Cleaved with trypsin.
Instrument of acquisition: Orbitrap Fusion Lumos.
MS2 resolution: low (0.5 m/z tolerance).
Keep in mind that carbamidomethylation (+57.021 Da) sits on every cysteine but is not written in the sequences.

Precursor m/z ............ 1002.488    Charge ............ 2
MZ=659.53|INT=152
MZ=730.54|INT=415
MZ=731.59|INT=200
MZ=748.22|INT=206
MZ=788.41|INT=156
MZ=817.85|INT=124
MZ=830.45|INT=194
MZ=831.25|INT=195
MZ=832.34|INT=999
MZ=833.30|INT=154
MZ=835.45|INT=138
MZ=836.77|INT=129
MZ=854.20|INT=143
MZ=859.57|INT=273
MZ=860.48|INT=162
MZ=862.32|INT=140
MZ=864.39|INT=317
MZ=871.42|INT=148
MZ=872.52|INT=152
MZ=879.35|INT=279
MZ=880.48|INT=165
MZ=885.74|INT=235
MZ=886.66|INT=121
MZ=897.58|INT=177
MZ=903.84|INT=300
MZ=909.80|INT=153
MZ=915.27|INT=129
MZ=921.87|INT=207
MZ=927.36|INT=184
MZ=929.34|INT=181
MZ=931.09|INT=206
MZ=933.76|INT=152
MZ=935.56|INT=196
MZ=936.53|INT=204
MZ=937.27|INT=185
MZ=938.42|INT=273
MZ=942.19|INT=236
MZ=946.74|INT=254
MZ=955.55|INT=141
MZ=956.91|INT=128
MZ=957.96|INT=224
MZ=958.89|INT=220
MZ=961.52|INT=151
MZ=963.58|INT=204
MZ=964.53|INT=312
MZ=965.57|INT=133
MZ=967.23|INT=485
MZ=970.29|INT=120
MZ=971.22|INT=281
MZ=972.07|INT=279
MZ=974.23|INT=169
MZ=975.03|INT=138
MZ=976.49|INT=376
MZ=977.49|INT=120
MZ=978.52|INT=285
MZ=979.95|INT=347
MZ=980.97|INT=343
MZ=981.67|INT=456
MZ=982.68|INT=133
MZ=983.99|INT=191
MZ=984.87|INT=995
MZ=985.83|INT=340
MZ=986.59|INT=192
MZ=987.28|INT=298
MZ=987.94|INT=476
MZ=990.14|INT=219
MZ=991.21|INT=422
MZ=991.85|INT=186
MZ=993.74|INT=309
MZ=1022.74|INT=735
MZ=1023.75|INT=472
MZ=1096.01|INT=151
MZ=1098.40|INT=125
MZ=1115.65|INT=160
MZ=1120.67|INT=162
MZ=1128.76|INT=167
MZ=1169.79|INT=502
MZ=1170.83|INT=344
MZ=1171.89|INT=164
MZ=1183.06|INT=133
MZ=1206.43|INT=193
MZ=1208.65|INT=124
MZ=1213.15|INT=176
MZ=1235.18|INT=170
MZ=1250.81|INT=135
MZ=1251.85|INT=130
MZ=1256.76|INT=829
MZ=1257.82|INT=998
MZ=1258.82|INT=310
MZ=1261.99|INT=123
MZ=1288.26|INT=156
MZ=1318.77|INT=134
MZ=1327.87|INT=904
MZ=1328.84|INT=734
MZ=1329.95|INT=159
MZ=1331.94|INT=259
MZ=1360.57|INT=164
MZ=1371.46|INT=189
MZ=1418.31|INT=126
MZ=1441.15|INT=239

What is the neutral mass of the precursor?
From (m/z − 1.00728) × 2 we get 2002.961 Da.

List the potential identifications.
#1 LFTSDIASFYEGYYLSK (very high, 99%)

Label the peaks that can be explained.
m/z 730.54: y6
m/z 859.57: y7
m/z 1022.74: y8
m/z 1169.79: y9
m/z 1256.76: y10
m/z 1327.87: y11
m/z 659.53: b6-H2O
m/z 993.74: precursor-H2O^2+
m/z 731.59: y6 13C
m/z 860.48: y7 13C
m/z 1023.75: y8 13C
m/z 1170.83: y9 13C
m/z 1328.84: y11 13C

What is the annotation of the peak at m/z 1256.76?
mz=1256.76; ion=y10; description=the last 10 residues (SFYEGYYLSK), charge 1+

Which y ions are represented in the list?
y6, y7, y8, y9, y10 and y11.

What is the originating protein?
monodehydroascorbate reductase (NADH) (SELMODRAFT_145962, D8RCP5), residues 202 to 218 (other genes whose proteins hold it: 1).